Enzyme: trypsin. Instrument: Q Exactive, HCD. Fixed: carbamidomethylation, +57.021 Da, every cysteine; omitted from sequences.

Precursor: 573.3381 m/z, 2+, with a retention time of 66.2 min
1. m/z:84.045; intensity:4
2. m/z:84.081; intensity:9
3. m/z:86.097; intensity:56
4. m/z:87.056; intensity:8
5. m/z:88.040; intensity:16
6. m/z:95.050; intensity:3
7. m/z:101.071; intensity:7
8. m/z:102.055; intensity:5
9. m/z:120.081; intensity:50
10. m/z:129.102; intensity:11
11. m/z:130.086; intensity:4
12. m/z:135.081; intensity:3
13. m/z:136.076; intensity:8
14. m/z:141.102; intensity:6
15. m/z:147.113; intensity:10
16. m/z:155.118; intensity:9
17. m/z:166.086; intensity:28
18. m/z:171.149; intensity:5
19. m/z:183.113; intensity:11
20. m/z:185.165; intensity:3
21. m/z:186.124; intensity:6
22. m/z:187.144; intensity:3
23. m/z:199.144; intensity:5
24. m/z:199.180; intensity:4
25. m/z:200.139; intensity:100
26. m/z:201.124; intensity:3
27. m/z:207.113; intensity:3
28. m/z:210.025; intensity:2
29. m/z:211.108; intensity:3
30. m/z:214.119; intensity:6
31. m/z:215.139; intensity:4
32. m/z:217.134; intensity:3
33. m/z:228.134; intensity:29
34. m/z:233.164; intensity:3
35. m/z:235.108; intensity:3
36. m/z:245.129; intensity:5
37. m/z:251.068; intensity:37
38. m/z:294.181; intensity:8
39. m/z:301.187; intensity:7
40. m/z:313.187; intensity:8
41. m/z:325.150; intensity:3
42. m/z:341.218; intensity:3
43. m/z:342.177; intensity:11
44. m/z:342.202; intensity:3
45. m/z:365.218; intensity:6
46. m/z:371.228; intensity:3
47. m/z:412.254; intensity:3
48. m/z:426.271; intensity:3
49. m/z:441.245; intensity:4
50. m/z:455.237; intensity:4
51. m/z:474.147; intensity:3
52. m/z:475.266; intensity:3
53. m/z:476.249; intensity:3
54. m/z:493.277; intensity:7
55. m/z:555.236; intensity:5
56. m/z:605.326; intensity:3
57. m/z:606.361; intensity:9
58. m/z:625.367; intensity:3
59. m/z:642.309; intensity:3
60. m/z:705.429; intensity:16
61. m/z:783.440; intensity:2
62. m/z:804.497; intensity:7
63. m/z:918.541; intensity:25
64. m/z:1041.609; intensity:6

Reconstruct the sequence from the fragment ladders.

Precursor: m/z 573.3381; charge: 2+; neutral mass: 1144.662 Da.

For the y series, read from the C-terminus and start from water plus a proton (19.018):
y1 147.113: +128.095 = K
y2 294.181: +147.068 = F
y3 365.218: +71.037 = A
y4 493.277: +128.059 = Q
y5 606.361: +113.084 = L/I
y6 705.429: +99.068 = V
y7 804.497: +99.068 = V
y8 918.541: +114.044 = N
Last y ion to MH+: 227.13 = a gap (could be A + R, or L/I + N, or Q + V, in either order)

The b ladder begins at 1.007 (a proton) and is read from the N-terminus:
b2 228.134: +227.127 = a gap (could be A + R, or L/I + N, or Q + V, in either order)
b3 342.177: +114.043 = N
b4 441.245: +99.068 = V

Reading, N- to C-terminus: <gap 227.127>NVVLQAFK (unresolved stretches are given as masses). Each L may be isoleucine.

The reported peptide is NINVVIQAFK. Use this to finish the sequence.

227.127 = NI (calculated 227.127)
Whole peptide: calculated 1144.660 Da, measured 1144.662.

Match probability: 99%
What each peak is: 200.139 = a2; 86.097 = immonium L/I; 120.081 = immonium F; 228.134 = b2; 918.541 = y8; 705.429 = y6; 342.177 = b3; 129.102 = y1-H2O; 147.113 = y1; 606.361 = y5; 84.081 = immonium K-NH3; 313.187 = int(NVV); 87.056 = a1; 294.181 = y2; 101.071 = immonium Q; 804.497 = y7; 493.277 = y4; 186.124 = int(NV-CO); 365.218 = y3; 214.119 = int(NV); 171.149 = int(VV-CO); 199.144 = int(VV); 84.045 = immonium Q-NH3; 130.086 = y1-NH3; 441.245 = b4; 341.218 = int(VIQ); 211.108 = b2-NH3; 325.150 = b3-NH3; 476.249 = y4-NH3; 412.254 = int(VIQA); 426.271 = int(INVV); 475.266 = y4-H2O